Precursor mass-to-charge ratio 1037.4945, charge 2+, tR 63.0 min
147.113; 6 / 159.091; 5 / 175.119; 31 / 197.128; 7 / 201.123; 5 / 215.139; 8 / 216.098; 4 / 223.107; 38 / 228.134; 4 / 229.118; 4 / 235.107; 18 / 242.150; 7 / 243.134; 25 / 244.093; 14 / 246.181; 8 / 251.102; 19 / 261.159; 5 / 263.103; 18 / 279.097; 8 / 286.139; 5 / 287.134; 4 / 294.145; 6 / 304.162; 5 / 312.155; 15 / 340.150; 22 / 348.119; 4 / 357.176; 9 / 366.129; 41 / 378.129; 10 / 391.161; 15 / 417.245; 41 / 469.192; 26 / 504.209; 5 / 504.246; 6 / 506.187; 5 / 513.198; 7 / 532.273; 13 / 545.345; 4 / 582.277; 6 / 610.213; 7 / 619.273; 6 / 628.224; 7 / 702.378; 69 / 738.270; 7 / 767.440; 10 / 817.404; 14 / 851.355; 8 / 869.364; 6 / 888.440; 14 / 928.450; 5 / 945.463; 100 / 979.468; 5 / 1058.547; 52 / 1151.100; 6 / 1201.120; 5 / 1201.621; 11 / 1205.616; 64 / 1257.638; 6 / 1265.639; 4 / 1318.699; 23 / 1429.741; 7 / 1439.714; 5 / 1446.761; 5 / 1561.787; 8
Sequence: SYDFDQLFIGADGIDLER, 0.99
Modified residues: none; Chemical formula: C93H136N22O32; Mass error: +2.6 ppm; Share of listed intensity explained: 81%; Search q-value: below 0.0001; Measured neutral mass: 2072.974 Da; Order not fixed by the main ion series: S1-Y2, G13-I14
Assignments:
y(1): 175.119
internal ID-28: 201.123
internal LE-28: 215.139
internal DQ-28: 216.098
a(2): 223.107
internal ID: 229.118
internal DF-28: 235.107
internal QL: 242.150
internal LE: 243.134
internal DQ: 244.093
b(2): 251.102
internal LF: 261.159
internal DF: 263.103
internal YD: 279.097
internal DGI: 286.139
y(2)-17: 287.134
y(2): 304.162
b(3)-18: 348.119
internal DQL: 357.176
b(3): 366.129
internal DFD: 378.129
internal FDQ: 391.161
y(3): 417.245
internal FDQL: 504.246
internal DFDQ: 506.187
b(4): 513.198
y(4): 532.273
b(5)-18: 610.213
b(5): 628.224
y(6): 702.378
b(6)-18: 738.270
y(7): 817.404
b(7)-18: 851.355
b(7): 869.364
y(8): 888.440
y(9): 945.463
y(10): 1058.547
y(11): 1205.616
y(12): 1318.699
y(13)-17: 1429.741
y(13): 1446.761
y(14): 1561.787

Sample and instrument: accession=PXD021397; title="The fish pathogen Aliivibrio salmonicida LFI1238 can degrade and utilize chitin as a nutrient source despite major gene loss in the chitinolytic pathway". The biological source of the sample is Aliivibrio salmonicida LFI1238. Sample conditions: strain: LFI1238; medium: minimal medium with 1% beta-chitin as sole carbon source; time: mid-exponential phase. Proteins were cut into peptides with trypsin. Acquisition details: instrument Q Exactive, fragmentation HCD.